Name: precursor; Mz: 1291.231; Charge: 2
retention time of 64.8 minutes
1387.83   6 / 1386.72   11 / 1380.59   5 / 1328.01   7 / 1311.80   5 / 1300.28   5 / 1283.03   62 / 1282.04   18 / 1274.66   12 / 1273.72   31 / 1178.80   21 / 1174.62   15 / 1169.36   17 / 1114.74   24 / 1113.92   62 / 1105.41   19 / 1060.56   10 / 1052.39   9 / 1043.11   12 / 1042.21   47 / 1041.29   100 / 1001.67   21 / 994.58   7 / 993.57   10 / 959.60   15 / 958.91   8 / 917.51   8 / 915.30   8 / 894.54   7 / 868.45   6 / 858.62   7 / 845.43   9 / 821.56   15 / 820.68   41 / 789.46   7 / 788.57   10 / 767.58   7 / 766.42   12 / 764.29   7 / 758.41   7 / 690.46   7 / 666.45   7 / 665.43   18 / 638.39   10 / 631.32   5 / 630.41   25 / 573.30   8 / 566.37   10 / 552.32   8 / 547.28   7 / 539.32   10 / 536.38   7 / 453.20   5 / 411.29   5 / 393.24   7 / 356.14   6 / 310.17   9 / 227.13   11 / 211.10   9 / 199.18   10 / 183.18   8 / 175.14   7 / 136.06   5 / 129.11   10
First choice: LLEPLVTQVTTLVNTNSKGPSNKK
Chance of being right: 0.99
Modifications: none
Formula: C113H197N31O37
Monoisotopic mass: 2580.4487 Da
Share of listed intensity explained: 47%
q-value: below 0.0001
Order taken from the database: P20-K24
What each peak is:
1283.03 precursor-17^2+
1113.92 y(21)^2+
1273.72 y(12)
630.41 y(6)
665.43 b(6)
1282.04 precursor-18^2+
1169.36 y(22)-18^2+
959.60 y(9)
1174.62 y(11)
1274.66 y(12) iso1
766.42 b(7)
227.13 b(2)
1386.72 y(13)
993.57 b(9)
129.11 y(1)-18
1060.56 y(10)
199.18 a(2)
566.37 b(5)
845.43 y(8)
573.30 y(5)
994.58 b(9) iso1
767.58 b(7) iso1
894.54 b(8)
758.41 y(7)
666.45 b(6) iso1
356.14 b(3)
1387.83 y(13) iso1
631.32 y(6) iso1
453.20 b(4)

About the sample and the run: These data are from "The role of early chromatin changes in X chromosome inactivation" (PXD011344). The material is from Mus musculus. Recorded for this sample: strain: TX1072 female embryonic stem cell line or derived clone; material: embryonic stem cell nuclear extract; extract: anti-FLAG immunoprecipitation, on-bead digest. The peptides come from proteins digested with trypsin. The instrument in this experiment was Orbitrap Fusion; ions were fragmented by HCD. Expect fragment mass errors of up to 0.5 m/z.